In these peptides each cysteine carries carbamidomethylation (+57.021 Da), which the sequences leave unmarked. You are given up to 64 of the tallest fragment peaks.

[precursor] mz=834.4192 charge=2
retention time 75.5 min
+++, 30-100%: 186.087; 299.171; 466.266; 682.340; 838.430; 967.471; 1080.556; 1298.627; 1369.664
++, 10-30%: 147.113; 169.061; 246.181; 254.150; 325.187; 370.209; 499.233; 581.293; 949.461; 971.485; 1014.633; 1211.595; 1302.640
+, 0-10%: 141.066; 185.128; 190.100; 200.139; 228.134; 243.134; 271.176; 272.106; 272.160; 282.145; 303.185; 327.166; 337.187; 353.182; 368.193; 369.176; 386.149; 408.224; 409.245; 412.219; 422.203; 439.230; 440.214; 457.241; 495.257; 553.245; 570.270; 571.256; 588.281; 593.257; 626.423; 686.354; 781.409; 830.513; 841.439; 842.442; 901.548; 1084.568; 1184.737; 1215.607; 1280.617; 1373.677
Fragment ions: [(147.113, "y1 +K"), (246.181, "y2 +V"), (409.245, "y3 +Y"), (466.266, "y4 +G"), (581.293, "y5 +D"), (682.340, "y6 +T"), (781.409, "y7 +V"), (838.430, "y8 +G"), (967.471, "y9 +E"), (1080.556, "y10 +I"), (1211.595, "y11 +M"), (1298.627, "y12 +S"), (1369.664, "y13 +A"), (186.087, "b2 +AN"), (299.171, "b3 +L"), (370.209, "b4 +A"), (457.241, "b5 +S"), (588.281, "b6 +M"), (949.461, "y9-18"), (1280.617, "y12-18"), (169.061, "b2-17"), (282.145, "b3-17"), (353.182, "b4-17"), (439.230, "b5-18"), (440.214, "b5-17"), (570.270, "b6-18"), (571.256, "b6-17"), (271.176, "a3"), (185.128, "internal LA"), (200.139, "internal NL-28"), (228.134, "internal NL"), (243.134, "internal IE"), (254.150, "internal LAS-18"), (272.160, "internal LAS")]
Ranked matches:
  ANLASMIEGVTDGYVK | 99%
Cleavages seen: 14 of 15; Observed mass: 1666.824 Da; Stretches of unproven order: A1-N2

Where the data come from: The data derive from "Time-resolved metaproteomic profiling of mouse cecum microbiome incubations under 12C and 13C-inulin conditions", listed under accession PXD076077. Digested with trypsin. The instrument in this experiment was Orbitrap Fusion; ions were fragmented by HCD.